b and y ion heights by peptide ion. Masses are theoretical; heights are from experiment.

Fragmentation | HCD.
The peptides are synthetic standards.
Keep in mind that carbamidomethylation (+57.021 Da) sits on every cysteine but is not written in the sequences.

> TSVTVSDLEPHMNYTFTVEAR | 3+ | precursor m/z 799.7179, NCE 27
175.119 60 y1
189.087 160 b2
246.156 70 y2
288.155 70 b3
389.203 130 b4
684.822 70 y11++
733.348 529 y12++
854.412 160 y14++
911.925 100 y15++
955.441 999 y16++
1004.975 360 y17++
1055.499 689 y18++
1105.033 130 y19++
1465.689 130 y12

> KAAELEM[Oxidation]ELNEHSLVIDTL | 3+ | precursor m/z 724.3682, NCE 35
132.102 789 y1
200.139 131 b2
233.150 763 y2
271.176 105 b3
400.219 118 b4
513.303 171 b5
642.346 158 b6
706.330 487 b12++
749.846 999 b13++
765.379 210 y13++
789.381 105 b7
806.388 578 b14++
855.922 421 b15++
918.424 131 b8
969.977 184 b17++
1274.593 131 b11

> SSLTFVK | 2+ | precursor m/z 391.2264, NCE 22
147.113 90 y1
175.071 370 b2
246.181 60 y2
288.155 10 b3
304.194 90 y5++
347.710 40 y6++
389.203 20 b4
393.250 110 y3
494.297 549 y4
607.381 999 y5
694.413 270 y6

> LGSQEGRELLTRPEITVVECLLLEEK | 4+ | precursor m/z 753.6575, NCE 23
147.113 102 y1
171.113 34 b2
258.145 51 b3
276.155 102 y2
372.729 17 y6++
405.198 237 y3
452.744 102 y7++
485.751 17 b9++
517.265 102 y8++
518.282 372 y4
566.800 102 y9++
594.323 135 b16+++
616.334 34 y10++
627.346 51 b17+++
631.366 339 y5
660.369 119 b18+++
670.868 17 b12++
703.383 102 b19+++
728.369 17 b7
744.450 203 y6
756.727 34 b20+++
762.087 34 y19+++
783.915 34 b14++
794.421 68 b21+++
832.116 34 b22+++
833.128 34 y21+++
840.457 102 b15++
876.142 17 y22+++
890.981 406 b16++
904.481 339 y7
918.828 17 y23+++
940.515 999 b17++
947.839 51 y24+++
966.846 68 y25+++
990.050 390 b18++
1033.523 339 y8
1054.571 237 b19++
1132.592 119 y9
1134.586 152 b20++
1191.128 119 b21++
1247.670 34 b22++

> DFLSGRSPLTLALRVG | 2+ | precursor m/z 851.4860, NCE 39
175.108 50 y2
263.103 519 b2
331.209 80 y3
376.187 120 b3
444.293 60 y4
463.219 50 b4
515.330 110 y5
537.783 80 b10++
591.870 30 y11++
620.380 70 y12++
628.414 90 y6
629.843 40 b12++
663.896 80 y13++
676.341 190 b6
720.438 70 y14++
729.462 110 y7
763.373 60 b7
764.436 240 b14++
793.972 999 y15++
939.599 420 y9
973.510 80 b9
1026.631 350 y10
1074.558 120 b10
1187.642 80 b11
1258.679 110 b12

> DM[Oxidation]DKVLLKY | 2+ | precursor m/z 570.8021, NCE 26
182.081 120 y1
263.070 90 b2
310.176 420 y2
378.097 80 b3
423.260 90 y3
439.771 20 y7++
480.265 120 b8++
506.192 70 b4
513.289 160 y8++
536.344 70 y4
605.260 200 b5
635.413 70 y5
718.344 490 b6
763.508 70 y6
831.428 999 b7
878.535 170 y7
959.523 60 b8

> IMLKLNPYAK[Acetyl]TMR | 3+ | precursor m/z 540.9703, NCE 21
245.132 150 b2
289.160 40 y4++
306.159 20 y2
324.679 50 y5++
357.223 20 b6++
358.216 10 b3
405.749 190 b7++
407.207 80 y3
454.737 240 y7++
487.281 60 b8++
511.758 10 y8++
522.799 60 b9++
577.313 210 y4
599.395 10 b5
607.852 30 b10++
632.348 70 y10++
648.350 539 y5
658.376 20 b11++
688.890 999 y11++
713.438 190 b6
754.410 519 y12++
810.491 20 b7
811.413 50 y6
908.466 60 y7
973.554 20 b8
1022.509 10 y8
1044.591 20 b9
1135.593 20 y9

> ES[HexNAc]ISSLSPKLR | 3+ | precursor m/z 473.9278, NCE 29
175.119 140 y1
257.179 10 y4++
288.203 50 y2
300.695 70 y5++
357.237 50 y6++
400.753 210 y7++
416.298 20 y3
444.269 639 y8++
500.811 490 y9++
513.351 599 y4
713.467 609 y6
800.499 889 y7
887.531 999 y8
1000.615 160 y9